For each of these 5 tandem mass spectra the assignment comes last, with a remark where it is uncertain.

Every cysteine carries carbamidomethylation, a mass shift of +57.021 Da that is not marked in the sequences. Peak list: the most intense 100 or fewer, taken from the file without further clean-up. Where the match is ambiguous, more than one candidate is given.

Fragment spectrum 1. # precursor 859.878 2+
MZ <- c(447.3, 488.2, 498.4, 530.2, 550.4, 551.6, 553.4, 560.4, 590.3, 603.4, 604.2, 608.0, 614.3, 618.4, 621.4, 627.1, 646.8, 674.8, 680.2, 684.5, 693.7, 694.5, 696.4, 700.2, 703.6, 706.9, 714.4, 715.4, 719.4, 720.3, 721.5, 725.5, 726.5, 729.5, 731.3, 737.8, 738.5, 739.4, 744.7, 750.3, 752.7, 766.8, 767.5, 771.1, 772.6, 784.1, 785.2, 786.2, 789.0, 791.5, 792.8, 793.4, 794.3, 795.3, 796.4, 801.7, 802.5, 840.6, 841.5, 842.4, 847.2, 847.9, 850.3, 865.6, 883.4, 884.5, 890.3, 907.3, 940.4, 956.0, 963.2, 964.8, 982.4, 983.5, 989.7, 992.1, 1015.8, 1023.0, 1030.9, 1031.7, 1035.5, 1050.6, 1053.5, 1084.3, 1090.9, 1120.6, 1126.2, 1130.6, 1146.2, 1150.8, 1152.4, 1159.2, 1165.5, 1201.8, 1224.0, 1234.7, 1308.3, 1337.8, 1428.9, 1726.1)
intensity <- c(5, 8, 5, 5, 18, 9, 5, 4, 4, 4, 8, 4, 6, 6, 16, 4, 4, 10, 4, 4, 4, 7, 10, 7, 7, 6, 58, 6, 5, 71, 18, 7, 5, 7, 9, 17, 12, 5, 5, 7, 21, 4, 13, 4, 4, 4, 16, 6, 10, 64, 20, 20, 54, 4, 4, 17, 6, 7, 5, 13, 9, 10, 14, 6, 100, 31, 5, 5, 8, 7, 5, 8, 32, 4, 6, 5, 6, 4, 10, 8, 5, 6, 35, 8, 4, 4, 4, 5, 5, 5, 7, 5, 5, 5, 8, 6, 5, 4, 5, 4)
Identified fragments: {"883.4": "y9", "720.3": "b7-NH3 or y16-H3PO4^2", "714.4": "y8-H3PO4", "1053.5": "y11", "982.4": "y10", "785.2": "y9-H3PO4", "738.5": "b8-H3PO4", "614.3": "y6", "786.2": "y9-H3PO4 13C", "719.4": "b7-H2O", "447.3": "y5", "907.3": "b9", "739.4": "b8-H3PO4 13C", "1035.5": "y11-H2O", "983.5": "y10 13C"}
Top hit: T[+79.9663]SLNGLAVAPTS[+79.9663]SGGAR
How sure: 40%
Also possible: TS[+79.9663]LNGLAVAPTS[+79.9663]SGGAR, probability 30%; T[+79.9663]SLNGLAVAPTSS[+79.9663]GGAR, probability 10%; TS[+79.9663]LNGLAVAPTSS[+79.9663]GGAR, probability 5%

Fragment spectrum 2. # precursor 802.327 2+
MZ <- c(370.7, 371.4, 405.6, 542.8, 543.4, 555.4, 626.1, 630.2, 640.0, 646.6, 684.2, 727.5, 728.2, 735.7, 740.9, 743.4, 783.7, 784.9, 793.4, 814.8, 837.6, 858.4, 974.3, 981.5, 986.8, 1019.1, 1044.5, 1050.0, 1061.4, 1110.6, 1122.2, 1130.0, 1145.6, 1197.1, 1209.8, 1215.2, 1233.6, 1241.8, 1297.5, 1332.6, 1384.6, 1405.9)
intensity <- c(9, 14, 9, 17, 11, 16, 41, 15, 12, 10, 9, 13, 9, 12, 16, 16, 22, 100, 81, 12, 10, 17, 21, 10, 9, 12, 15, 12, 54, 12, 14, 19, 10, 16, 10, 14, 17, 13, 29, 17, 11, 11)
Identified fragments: {"793.4": "precursor-H2O^2", "1061.4": "y9", "1297.5": "b12", "974.3": "y8", "1332.6": "y12", "1233.6": "y11", "630.2": "b7", "371.4": "b4", "1384.6": "b13", "543.4": "b6", "728.2": "y6-NH3"}
Top hit: ASLVGDSTQT[+79.9663]QESNS
How sure: 40%
Also possible: ASLVGDST[+79.9663]QTQESNS, probability 30%; ASLVGDSTQTQES[+79.9663]NS, probability 10%

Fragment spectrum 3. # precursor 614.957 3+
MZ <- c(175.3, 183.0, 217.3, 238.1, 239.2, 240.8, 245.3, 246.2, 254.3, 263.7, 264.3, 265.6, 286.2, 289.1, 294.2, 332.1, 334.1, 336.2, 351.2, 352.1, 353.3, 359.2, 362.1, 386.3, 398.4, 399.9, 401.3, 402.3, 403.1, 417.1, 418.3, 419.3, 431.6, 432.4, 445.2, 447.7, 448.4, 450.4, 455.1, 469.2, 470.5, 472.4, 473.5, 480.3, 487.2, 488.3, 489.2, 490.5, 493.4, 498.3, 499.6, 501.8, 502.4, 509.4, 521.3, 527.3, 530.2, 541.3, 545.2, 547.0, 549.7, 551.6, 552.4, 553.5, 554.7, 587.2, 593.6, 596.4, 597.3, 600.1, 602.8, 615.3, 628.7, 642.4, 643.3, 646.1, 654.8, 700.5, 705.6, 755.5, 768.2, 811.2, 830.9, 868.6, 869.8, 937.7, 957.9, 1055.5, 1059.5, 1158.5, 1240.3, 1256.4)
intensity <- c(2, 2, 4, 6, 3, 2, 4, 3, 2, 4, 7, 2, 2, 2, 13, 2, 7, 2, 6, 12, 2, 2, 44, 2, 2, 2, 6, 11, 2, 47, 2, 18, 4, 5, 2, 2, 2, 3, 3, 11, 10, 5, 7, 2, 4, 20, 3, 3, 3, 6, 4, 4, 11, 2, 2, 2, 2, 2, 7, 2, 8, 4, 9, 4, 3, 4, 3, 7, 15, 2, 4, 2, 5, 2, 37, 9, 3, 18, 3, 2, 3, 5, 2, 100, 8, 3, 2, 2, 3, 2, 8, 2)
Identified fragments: {"868.6": "y8", "417.1": "b4-H3PO4", "488.3": "b8^2", "700.5": "y6", "419.3": "y3", "597.3": "b5-NH3", "294.2": "y5^2", "352.1": "b3", "469.2": "y9-H3PO4^2", "402.3": "y3-NH3", "334.1": "b3-H2O", "401.3": "y3-H2O", "472.4": "y4-H2O", "490.5": "y4", "175.3": "y1", "254.3": "b3-H3PO4", "403.1": "y3-NH3 13C", "353.3": "b3 13C", "1158.5": "b11-H3PO4"}
Top hit: S[+79.9663]LAYVPPS[+79.9663]PALPAPFR
How sure: 98%

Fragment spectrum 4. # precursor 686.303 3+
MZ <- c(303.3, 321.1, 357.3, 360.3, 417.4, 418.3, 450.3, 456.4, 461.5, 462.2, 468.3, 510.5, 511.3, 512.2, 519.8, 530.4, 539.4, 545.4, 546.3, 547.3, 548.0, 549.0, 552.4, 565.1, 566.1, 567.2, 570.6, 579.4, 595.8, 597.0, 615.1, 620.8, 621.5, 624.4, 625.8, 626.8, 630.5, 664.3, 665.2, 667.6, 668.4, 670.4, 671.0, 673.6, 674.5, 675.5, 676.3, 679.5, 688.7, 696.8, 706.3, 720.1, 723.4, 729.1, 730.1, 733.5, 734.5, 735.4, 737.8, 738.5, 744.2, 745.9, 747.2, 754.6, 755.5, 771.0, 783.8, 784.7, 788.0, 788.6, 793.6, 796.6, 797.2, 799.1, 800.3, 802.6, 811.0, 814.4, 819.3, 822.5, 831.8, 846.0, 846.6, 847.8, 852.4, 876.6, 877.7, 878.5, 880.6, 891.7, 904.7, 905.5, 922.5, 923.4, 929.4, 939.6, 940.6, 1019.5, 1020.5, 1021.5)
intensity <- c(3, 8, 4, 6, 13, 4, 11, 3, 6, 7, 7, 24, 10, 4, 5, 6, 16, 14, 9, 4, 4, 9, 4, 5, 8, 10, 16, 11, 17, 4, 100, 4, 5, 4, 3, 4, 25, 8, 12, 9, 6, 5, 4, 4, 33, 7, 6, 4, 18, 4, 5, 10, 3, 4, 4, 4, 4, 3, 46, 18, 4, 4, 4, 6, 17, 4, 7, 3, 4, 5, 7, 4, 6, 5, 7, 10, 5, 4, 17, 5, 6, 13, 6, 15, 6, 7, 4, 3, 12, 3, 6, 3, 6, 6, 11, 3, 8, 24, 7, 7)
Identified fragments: {"737.8": "y13^2", "1019.5": "y9", "510.5": "y9^2", "688.7": "y12^2", "595.8": "y11-H3PO4^2", "539.4": "y10-H3PO4^2", "846.0": "y15^2", "665.2": "b6-NH3", "880.6": "y16-H3PO4^2", "579.4": "y10-H2O^2", "929.4": "y16^2", "450.3": "y4-H2O", "567.2": "y5", "802.6": "y14^2", "940.6": "b9-H3PO4", "566.1": "b5-NH3", "321.1": "y3", "468.3": "y4", "1020.5": "y9 13C", "922.5": "y8", "734.5": "y6", "696.8": "b13-H3PO4^2", "723.4": "y7-H3PO4"}
Top hit: QAS[+79.9663]SEVSLRPTSS[+79.9663]VFSSK
How sure: 30%
Also possible: QAS[+79.9663]SEVSLRPTSSVFSS[+79.9663]K, probability 25%; QAS[+79.9663]SEVSLRPTS[+79.9663]SVFSSK, probability 20%; QAS[+79.9663]SEVSLRPTSSVFS[+79.9663]SK, probability 10%

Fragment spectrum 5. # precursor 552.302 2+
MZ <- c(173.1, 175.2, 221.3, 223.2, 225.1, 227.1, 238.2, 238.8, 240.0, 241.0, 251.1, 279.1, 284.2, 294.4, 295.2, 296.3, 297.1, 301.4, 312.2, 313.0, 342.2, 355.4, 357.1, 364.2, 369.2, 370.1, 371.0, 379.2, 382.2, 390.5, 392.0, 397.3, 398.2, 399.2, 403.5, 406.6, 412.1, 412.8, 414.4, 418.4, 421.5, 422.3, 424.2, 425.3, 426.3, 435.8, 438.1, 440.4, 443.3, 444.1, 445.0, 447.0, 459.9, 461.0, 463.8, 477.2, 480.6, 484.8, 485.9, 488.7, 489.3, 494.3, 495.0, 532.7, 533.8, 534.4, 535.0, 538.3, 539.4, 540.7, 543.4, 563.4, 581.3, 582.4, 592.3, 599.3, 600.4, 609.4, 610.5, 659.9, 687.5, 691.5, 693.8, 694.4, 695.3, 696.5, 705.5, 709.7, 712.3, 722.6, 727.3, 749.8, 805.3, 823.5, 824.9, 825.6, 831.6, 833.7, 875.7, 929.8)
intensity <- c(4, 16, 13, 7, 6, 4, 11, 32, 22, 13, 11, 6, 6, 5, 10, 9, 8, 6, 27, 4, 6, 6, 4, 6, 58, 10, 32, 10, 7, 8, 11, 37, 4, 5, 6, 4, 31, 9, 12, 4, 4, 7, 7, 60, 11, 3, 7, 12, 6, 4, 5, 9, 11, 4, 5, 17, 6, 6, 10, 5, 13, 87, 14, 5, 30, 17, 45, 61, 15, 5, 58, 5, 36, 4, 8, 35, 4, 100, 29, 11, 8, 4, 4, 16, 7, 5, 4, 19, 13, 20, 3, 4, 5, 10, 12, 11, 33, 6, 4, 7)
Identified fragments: {"609.4": "y5", "538.3": "y4", "425.3": "y3", "543.4": "precursor-H2O^2", "397.3": "b4-H3PO4", "581.3": "b6-H3PO4", "831.6": "b8-H3PO4", "610.5": "y5 13C", "312.2": "y2", "722.6": "y6", "477.2": "b4-H2O", "175.2": "y1", "694.4": "b7-H3PO4", "539.4": "y4 13C", "426.3": "y3 13C", "295.2": "y2-NH3", "823.5": "y7", "382.2": "b3", "695.3": "b7-H3PO4 13C", "284.2": "b3-H3PO4", "364.2": "b3-H2O", "705.5": "y6-NH3", "398.2": "b4-H3PO4 13C", "582.4": "b6-H3PO4 13C"}
Top hit: S[+79.9663]ITLALLHR
How sure: 98%

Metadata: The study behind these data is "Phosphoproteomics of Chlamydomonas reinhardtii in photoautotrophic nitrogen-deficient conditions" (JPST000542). The study asks which phosphorylation events depend on the kinase TAR1 in Chlamydomonas reinhardtii under photoautotrophic nitrogen-deficient conditions with air containing 5% CO2. Wild type, the tar1-1 mutant and a third line (C1, probably a complemented line) were sampled at 0, 0.5 and 6 h, with four replicates each, for phosphoproteomics. The digest was prepared with trypsin. Acquisition was done on LTQ Orbitrap. Fragments were measured at unit resolution, so match them within 0.5 m/z.